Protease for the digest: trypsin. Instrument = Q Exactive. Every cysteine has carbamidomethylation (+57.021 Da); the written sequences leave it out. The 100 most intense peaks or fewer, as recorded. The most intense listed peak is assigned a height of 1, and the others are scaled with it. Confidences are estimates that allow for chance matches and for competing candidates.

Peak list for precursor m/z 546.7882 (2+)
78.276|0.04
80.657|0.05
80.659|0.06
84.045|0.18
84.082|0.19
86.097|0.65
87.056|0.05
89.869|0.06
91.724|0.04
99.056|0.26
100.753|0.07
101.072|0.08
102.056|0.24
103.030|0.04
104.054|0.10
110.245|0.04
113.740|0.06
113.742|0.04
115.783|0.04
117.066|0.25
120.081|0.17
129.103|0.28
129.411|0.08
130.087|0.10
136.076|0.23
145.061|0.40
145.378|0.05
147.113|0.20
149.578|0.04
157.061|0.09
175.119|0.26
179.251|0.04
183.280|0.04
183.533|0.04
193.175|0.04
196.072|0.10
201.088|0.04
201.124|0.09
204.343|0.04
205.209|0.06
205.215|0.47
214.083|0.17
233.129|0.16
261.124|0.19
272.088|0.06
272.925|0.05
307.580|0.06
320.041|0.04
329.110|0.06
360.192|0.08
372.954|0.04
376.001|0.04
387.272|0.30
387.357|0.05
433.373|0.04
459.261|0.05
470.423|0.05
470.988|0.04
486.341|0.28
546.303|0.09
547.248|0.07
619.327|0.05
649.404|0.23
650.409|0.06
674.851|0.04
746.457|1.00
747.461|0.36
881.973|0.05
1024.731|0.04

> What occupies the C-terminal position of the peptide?
Arginine, R.

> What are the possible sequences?
GSSDPYVVLR
Match confidence: very high, 99%

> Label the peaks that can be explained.
86.097	immonium L/I
117.066	a2
136.076	immonium Y
145.061	b2
175.119	y1
214.083	b3-H2O
233.129	PY-CO internal
261.124	PY internal
329.110	b4-H2O
360.192	PYV internal
387.272	y3
459.261	PYVV internal
486.341	y4
649.404	y5
650.409	y5 M+1
746.457	y6
747.461	y6 M+1

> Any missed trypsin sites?
Count: 0.

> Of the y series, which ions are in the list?
y1, y3, y4, y5 and y6.